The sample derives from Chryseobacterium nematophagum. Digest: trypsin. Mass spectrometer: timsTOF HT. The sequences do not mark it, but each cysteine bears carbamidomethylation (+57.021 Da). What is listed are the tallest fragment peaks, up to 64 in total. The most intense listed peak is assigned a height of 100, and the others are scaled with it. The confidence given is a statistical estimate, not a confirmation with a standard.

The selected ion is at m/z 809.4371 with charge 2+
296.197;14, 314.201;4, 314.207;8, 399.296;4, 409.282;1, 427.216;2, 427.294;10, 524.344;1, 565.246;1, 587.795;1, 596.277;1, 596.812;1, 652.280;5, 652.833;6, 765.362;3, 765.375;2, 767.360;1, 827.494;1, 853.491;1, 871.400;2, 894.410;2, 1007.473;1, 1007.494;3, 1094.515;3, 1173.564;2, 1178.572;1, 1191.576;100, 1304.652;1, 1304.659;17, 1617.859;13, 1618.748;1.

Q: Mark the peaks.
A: y_5 at 565.25 | y_6 at 652.28 | y_7 at 765.36 | y_8 at 894.41 | y_9 at 1007.49 | y_10 at 1094.52 | y_11 at 1191.58 | y_12 at 1304.66 | y_12 2+ at 652.83 | b_3 at 314.21 | b_4 at 427.29 | b_5 at 524.34 | y_11-H2O at 1173.56 | b_3-H2O at 296.20 | b_4-H2O at 409.28 | a_4 at 399.30 | precursor at 1617.86 | internal PSLQ(+0.98) at 427.22

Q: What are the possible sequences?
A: ISILPSLQ(+0.98)LSQ(+0.98)DSSK
Conf.: 99%